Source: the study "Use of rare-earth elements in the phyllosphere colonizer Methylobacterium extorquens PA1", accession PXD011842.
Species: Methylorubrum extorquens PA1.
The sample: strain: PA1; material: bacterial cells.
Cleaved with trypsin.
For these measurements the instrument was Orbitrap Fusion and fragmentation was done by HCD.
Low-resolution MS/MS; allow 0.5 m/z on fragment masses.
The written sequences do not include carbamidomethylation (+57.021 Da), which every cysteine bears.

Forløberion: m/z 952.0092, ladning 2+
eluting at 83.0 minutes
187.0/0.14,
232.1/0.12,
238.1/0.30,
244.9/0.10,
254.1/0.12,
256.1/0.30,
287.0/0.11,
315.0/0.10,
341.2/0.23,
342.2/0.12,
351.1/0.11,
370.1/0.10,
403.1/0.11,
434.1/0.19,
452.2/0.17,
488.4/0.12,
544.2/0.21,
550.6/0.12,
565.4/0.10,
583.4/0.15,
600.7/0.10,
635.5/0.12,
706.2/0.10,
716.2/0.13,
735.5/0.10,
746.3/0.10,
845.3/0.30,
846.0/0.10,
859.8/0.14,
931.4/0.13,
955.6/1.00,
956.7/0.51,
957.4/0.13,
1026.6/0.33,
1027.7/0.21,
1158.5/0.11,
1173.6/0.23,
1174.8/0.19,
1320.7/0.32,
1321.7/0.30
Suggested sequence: TLPSAIFFAPGQEAQIGR (confidence 0.90)
Calculated monoisotopic mass: 1901.9999 Da | Explained intensity: 56% | Backbone bonds with an ion: 7 of 17 | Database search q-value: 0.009 | Measured neutral mass: 1902.004 Da
Labelled peaks:
187.0/0.14 a_2,
232.1/0.12 y_2,
238.1/0.30 none,
244.9/0.10 none,
254.1/0.12 none,
256.1/0.30 none,
287.0/0.11 none,
315.0/0.10 none,
341.2/0.23 none,
342.2/0.12 none,
351.1/0.11 none,
370.1/0.10 none,
403.1/0.11 none,
434.1/0.19 none,
452.2/0.17 b_5-H2O,
488.4/0.12 none,
544.2/0.21 y_5,
550.6/0.12 none,
565.4/0.10 b_6-H2O,
583.4/0.15 b_6,
600.7/0.10 none,
635.5/0.12 none,
706.2/0.10 none,
716.2/0.13 none,
735.5/0.10 none,
746.3/0.10 none,
845.3/0.30 y_16++,
846.0/0.10 none,
859.8/0.14 none,
931.4/0.13 none,
955.6/1.00 y_9,
956.7/0.51 y_9 M+1,
957.4/0.13 none,
1026.6/0.33 y_10,
1027.7/0.21 y_10 M+1,
1158.5/0.11 none,
1173.6/0.23 y_11,
1174.8/0.19 y_11 M+1,
1320.7/0.32 y_12,
1321.7/0.30 y_12 M+1